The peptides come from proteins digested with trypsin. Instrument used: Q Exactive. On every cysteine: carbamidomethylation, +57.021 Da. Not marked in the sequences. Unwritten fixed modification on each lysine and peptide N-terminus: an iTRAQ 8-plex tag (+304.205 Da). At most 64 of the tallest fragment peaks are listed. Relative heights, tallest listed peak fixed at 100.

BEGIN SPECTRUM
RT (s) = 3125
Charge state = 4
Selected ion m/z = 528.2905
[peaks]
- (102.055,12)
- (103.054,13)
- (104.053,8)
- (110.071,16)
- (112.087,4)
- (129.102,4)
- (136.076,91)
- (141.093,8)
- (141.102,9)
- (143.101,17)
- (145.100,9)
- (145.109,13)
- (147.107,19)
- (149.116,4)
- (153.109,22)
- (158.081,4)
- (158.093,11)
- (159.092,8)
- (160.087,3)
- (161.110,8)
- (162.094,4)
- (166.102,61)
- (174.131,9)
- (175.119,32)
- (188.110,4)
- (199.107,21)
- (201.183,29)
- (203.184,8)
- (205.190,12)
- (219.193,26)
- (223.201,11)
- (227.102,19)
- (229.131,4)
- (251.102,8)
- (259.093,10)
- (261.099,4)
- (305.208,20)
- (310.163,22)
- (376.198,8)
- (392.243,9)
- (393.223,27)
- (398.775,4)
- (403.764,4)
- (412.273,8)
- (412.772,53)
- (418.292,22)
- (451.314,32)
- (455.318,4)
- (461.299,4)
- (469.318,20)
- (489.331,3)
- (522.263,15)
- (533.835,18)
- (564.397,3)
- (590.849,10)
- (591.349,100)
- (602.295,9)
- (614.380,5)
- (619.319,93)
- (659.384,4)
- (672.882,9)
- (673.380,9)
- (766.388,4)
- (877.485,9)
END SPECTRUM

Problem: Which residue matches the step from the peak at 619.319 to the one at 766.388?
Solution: For a gap of 147.069, the match is phenylalanine (F), with residue mass 147.068.

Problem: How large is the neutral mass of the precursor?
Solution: 2109.133 Da, where the mass equals 4 times (m/z − 1.00728).

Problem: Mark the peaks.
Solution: {"102.055": "imm. E", "112.087": "imm. R-NH3", "136.076": "imm. Y", "158.093": "y1-NH3", "175.119": "y1", "199.107": "int PE-CO", "227.102": "int PE", "229.131": "y2-NH3", "310.163": "y5++", "376.198": "y3-NH3", "392.243": "b1", "393.223": "y3", "403.764": "b2-H2O++", "412.772": "b2++", "469.318": "b3++", "522.263": "y4", "533.835": "b4++", "591.349": "b5++", "602.295": "y5-NH3", "619.319": "y5", "672.882": "b6++", "673.380": "b6++ isotope", "766.388": "y6"}

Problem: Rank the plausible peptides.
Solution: SKIEDYFPEFAR (prob. 99%)

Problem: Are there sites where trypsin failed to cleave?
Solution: 1, after K2.

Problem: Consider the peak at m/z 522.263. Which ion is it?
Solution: m/z 522.263: y4, the last 4 residues (EFAR), charge 1+.

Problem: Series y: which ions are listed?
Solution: y1, y3, y4, y5 and y6.